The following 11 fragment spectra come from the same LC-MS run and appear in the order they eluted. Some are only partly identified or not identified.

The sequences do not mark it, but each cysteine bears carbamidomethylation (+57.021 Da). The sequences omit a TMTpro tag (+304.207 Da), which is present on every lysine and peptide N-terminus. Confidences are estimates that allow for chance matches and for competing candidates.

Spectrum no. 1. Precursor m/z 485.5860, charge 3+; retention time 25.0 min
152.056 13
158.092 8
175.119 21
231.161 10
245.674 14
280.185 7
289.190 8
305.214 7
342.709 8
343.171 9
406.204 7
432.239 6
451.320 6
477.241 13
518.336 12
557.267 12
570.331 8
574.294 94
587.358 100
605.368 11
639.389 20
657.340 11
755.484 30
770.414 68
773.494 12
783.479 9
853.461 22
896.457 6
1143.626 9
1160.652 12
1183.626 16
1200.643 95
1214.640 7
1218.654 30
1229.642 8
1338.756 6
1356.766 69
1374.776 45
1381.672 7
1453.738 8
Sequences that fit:
1. RGS[Phospho]PVPASSGR: 99%
Modified residues: phosphorylation on S3
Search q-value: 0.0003
Observed mass: 1453.736 Da
Explained peaks: y1-NH3 158.092, y1 175.119, b1^2 231.161, intact tag 305.214, b4-H3PO4^2 342.709, b3^2 343.171, y4 406.204, y5 477.241, b2 518.336, y6-NH3 557.267, y6 574.294, b3-H3PO4 587.358, a3 657.340, y8 770.414, b5-H3PO4 783.479, y10-H3PO4 896.457

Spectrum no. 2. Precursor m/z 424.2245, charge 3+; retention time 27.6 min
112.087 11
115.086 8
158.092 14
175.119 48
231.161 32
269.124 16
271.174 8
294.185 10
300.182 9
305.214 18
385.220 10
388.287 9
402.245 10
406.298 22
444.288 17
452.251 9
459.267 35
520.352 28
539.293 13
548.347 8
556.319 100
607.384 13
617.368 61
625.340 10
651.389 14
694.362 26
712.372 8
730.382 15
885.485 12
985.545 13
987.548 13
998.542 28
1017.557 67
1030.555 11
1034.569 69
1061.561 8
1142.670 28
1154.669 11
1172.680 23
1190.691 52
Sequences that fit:
1. RSS[Phospho]PGNLR: 98%
Modified residues: phosphorylation on S3
Observed mass: 1269.652 Da
Explained peaks: imm(R-NH3) 112.087, y1-NH3 158.092, y1 175.119, b1^2 231.161, PGN internal 269.124, y2-NH3 271.174, intact tag 305.214, y3-NH3 385.220, y3 402.245, y4 459.267, a2 520.352, y5-NH3 539.293, b2 548.347, y5 556.319, b3-H3PO4 617.368, y6-H3PO4 625.340, y7-H3PO4 712.372, b6-H3PO4 885.485

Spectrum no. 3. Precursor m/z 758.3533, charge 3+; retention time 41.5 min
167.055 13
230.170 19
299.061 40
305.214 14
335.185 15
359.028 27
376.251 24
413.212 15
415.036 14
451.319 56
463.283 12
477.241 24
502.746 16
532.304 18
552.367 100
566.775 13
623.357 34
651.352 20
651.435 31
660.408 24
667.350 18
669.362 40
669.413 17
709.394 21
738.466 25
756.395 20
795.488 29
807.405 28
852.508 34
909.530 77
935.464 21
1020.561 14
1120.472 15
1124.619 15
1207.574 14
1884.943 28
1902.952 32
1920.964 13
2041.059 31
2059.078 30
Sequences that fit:
1. ASS[Phospho]HSS[Phospho]QSQGGGSVTK: 85%
2. ASS[Phospho]HSSQS[Phospho]QGGGSVTK: 5%
Same sequence; the site is what is uncertain.
Modified residues: phosphorylation on S3 and phosphorylation on S6
Observed mass: 2272.038 Da
Explained peaks, assuming the first: intact tag 305.214, b4-H3PO4^2 335.185, b1 376.251, y1 451.319, b2 463.283, b3-H3PO4 532.304, y2 552.367, y3 651.435, b4-H3PO4 669.362, y4 738.466, b5-H3PO4 756.395, y5 795.488, y6 852.508, y7 909.530, y8-NH3 1020.561, y9 1124.619

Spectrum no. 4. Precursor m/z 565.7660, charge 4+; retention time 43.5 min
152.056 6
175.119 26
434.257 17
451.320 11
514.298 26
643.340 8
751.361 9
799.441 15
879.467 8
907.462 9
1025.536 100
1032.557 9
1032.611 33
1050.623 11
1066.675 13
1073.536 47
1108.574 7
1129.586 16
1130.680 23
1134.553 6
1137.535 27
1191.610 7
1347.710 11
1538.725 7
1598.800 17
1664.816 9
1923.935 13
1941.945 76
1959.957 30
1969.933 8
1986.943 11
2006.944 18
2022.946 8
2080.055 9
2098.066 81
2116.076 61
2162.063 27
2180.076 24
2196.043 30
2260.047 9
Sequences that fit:
1. EMADRM[Oxidation]T[Phospho]PEREPLER: 99%
Modified residues: oxidation on M6 and phosphorylation on T7
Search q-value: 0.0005
Observed mass: 2259.035 Da
Explained peaks: y1 175.119, b1 434.257, y4 514.298, y5 643.340, b4 751.361, y6 799.441, a5 879.467, b5 907.462, y8 1025.536, y9-H3PO4 1108.574, b7-H3PO4 1137.535, prec 2260.047

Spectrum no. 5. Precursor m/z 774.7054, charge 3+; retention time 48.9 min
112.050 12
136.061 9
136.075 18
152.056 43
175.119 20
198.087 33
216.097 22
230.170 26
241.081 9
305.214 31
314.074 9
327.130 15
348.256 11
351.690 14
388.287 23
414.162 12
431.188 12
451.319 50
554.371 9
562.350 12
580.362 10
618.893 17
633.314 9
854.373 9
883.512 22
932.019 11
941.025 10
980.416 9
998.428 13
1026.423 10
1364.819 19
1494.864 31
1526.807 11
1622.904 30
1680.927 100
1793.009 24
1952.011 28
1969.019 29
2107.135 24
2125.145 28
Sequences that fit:
1. AAAQY[Phospho]SSQKS[Phospho]VEER: 10%
2. AAAQY[Phospho]S[Phospho]SQKSVEER: 10%
3. AAAQYS[Phospho]S[Phospho]QKSVEER: 10%
4. AAAQY[Phospho]SS[Phospho]QKSVEER: 10%
5. another sequence or form: 60%
Same sequence; the site is what is uncertain.
Observed mass: 2321.094 Da
Explained peaks, assuming the first: imm(Y) 136.075, y1 175.119, intact tag 305.214, a1 348.256

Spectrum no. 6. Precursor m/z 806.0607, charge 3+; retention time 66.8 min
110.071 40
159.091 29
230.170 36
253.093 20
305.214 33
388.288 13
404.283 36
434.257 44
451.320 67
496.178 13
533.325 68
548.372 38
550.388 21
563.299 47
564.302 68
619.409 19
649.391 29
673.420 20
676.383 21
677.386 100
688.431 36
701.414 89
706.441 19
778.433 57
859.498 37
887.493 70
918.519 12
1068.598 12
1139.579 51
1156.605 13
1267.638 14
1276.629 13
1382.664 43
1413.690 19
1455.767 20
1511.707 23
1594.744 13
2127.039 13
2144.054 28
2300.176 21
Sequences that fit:
1. VEPAWHDQDETSS[Phospho]VK: 90%
2. VEPAWHDQDETS[Phospho]SVK: 5%
Same sequence; the site is what is uncertain.
Modified residues: phosphorylation on S13
Observed mass: 2415.160 Da
Explained peaks, assuming the first: imm(H) 110.071, imm(W) 159.091, HD internal 253.093, intact tag 305.214, b1 404.283, y1 451.320, HDQD internal 496.178, b2 533.325, y2 550.388, y3-H3PO4 619.409, a4 673.420, b4 701.414, y4-H3PO4 706.441, a5 859.498, b5 887.493, b7 1139.579, b8 1267.638, b9 1382.664, b10 1511.707, b11-H2O 1594.744

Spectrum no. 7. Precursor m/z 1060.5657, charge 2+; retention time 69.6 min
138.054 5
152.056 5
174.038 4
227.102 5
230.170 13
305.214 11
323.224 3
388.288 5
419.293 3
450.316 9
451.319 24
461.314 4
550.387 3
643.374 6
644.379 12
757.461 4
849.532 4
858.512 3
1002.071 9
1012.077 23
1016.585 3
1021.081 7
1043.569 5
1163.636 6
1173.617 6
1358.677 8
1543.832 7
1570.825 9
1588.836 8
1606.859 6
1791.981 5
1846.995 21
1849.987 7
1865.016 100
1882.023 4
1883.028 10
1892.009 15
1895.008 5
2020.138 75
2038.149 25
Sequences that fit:
1. RNS[Phospho]LTGEEGELVK: 75%
2. RNSLT[Phospho]GEEGELVK: 10%
Same sequence; the site is what is uncertain.
Observed mass: 2119.117 Da
Explained peaks, assuming the first: intact tag 305.214, y1 451.319, b1 461.314, y2 550.387, b3-H3PO4 644.379, b4-H3PO4 757.461, y5 849.532, b5-H3PO4 858.512, b8-H3PO4 1173.617

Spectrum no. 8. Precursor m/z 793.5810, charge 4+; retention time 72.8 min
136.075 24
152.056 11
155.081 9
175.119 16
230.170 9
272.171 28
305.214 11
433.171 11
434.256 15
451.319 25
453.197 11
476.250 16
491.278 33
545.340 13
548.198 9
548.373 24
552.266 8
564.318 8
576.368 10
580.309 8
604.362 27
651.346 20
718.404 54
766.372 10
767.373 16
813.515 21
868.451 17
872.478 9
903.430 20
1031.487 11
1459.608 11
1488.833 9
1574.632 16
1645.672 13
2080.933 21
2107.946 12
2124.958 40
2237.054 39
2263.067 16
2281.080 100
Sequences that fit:
1. EGINPGYDDYADS[Phospho]DEDQHDAYLER: 98%
Modified residues: phosphorylation on S13
Observed mass: 3170.295 Da
Explained peaks: imm(Y) 136.075, y1 175.119, intact tag 305.214, PGYD internal 433.171, b1 434.256, b2 491.278, PGYDD internal 548.198, a3 576.368, y4 580.309, b3 604.362, y5 651.346, b4 718.404, y6 766.372, b6 872.478, y7 903.430, y8 1031.487, y12-H3PO4 1459.608, y13-H3PO4 1574.632, y14-H3PO4 1645.672

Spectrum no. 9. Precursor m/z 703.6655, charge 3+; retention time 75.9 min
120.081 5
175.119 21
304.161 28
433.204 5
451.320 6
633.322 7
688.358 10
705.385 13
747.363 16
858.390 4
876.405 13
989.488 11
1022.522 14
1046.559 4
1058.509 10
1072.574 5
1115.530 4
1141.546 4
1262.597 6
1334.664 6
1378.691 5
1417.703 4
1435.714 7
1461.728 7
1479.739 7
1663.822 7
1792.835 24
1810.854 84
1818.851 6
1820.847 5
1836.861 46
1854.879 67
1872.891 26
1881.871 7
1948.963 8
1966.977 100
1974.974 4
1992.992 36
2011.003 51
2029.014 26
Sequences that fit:
1. ERDFTS[Phospho]LENTVEER: 85%
2. ERDFT[Phospho]SLENTVEER: 15%
Same sequence; the site is what is uncertain.
Modified residues: phosphorylation on S6
Observed mass: 2107.975 Da
Explained peaks, assuming the first: imm(F) 120.081, y1 175.119, y2 304.161, y3 433.204, y5 633.322, b3-NH3 688.358, b3 705.385, y6 747.363, y7-H2O 858.390, y7 876.405, y8 989.488, b6-H3PO4 1022.522, y9-H3PO4 1058.509, b9-H3PO4 1378.691, b10-H3PO4 1479.739

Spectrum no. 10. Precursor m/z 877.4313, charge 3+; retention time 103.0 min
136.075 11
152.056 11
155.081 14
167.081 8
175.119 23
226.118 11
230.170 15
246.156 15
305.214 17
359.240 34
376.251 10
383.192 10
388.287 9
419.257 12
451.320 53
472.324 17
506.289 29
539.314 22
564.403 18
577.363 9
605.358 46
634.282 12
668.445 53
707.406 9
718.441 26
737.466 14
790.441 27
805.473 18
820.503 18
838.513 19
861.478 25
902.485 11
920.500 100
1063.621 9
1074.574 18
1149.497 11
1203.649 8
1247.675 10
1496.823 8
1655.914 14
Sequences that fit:
1. NSVLSDPGLDS[Phospho]PQTS[Phospho]PVILAR: 98%
Modified residues: phosphorylation on S11 and phosphorylation on S15
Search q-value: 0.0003
Observed mass: 2629.272 Da
Explained peaks: PG internal 155.081, y1 175.119, PQ internal 226.118, y2 246.156, intact tag 305.214, y3 359.240, DPGL internal 383.192, b1 419.257, y4 472.324, b2 506.289, a3 577.363, b3 605.358, y6 668.445, b4 718.441, y7-H3PO4 737.466, b5 805.473, y8-H3PO4 838.513, b6-H2O 902.485, b6 920.500, y10-H3PO4 1063.621, b8 1074.574

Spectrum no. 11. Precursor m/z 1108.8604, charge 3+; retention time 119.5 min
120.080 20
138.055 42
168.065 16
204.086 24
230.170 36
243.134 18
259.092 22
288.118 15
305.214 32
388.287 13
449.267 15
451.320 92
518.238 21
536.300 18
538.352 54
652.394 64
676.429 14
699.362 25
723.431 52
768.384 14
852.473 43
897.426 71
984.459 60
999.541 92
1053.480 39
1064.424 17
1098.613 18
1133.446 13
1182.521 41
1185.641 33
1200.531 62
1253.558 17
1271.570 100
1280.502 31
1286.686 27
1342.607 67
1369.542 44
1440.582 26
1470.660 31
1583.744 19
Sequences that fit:
1. GSSYS[Phospho]ESSEAAQLEEVTSVFEANSK: 95%
Modified residues: phosphorylation on S5
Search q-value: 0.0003
Observed mass: 3323.559 Da
Explained peaks: imm(F) 120.080, LE internal 243.134, EE internal 259.092, SEA internal 288.118, intact tag 305.214, b2 449.267, y1 451.320, b3 536.300, y2 538.352, y3 652.394, b4 699.362, y4 723.431, b5-H3PO4 768.384, y5 852.473, b6-H3PO4 897.426, b7-H3PO4 984.459, y6 999.541, b7-H2O 1064.424, y7 1098.613, y8 1185.641, b9-H3PO4 1200.531, b10-H3PO4 1271.570, b9-H2O 1280.502, y9 1286.686, b11-H3PO4 1342.607, b10 1369.542, b11 1440.582, b12-H3PO4 1470.660, b13-H3PO4 1583.744

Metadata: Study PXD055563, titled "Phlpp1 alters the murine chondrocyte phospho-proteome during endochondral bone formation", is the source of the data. Source species: Mus musculus. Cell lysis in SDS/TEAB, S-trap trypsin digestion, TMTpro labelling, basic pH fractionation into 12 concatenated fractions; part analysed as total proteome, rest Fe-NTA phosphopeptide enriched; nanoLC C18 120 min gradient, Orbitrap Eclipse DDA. enzyme=trypsin.